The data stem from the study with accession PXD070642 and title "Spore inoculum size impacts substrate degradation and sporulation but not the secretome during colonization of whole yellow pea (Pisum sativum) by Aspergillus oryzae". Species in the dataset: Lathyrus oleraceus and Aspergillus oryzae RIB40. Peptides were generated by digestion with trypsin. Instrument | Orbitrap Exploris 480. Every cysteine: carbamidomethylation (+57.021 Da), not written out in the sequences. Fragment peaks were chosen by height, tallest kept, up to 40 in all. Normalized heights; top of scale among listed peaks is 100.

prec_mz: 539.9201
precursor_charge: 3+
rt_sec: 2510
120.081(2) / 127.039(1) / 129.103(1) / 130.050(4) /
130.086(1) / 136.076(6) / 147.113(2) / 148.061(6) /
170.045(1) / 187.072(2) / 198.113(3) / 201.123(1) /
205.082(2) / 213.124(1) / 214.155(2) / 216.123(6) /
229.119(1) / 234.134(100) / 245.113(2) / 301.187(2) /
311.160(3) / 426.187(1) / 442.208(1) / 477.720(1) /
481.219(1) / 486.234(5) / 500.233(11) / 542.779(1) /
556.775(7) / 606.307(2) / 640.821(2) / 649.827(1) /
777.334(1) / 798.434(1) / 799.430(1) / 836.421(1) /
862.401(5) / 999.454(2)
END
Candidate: RINCGNFHLVSDGE - firm
Modified residues: only the fixed ones | Intensity explained: 23% | Bond coverage: 7 of 13 | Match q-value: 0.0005 | Protein match: DNA, SC038 (AO090038000258, Q2U2Z5) | Protein positions: 98-111 | Specificity: one end was not made by the enzyme | Residues the ladder does not order: R1-F7
Assigned peaks: F immonium at 120.081, y1-H2O at 130.050, y1 at 148.061, y2-H2O at 187.072, y2 at 205.082, b8(2+) at 500.233, b9(2+) at 556.775, b10(2+) at 606.307, b11-H2O(2+) at 640.821, b11(2+) at 649.827, b7 at 862.401, b8 at 999.454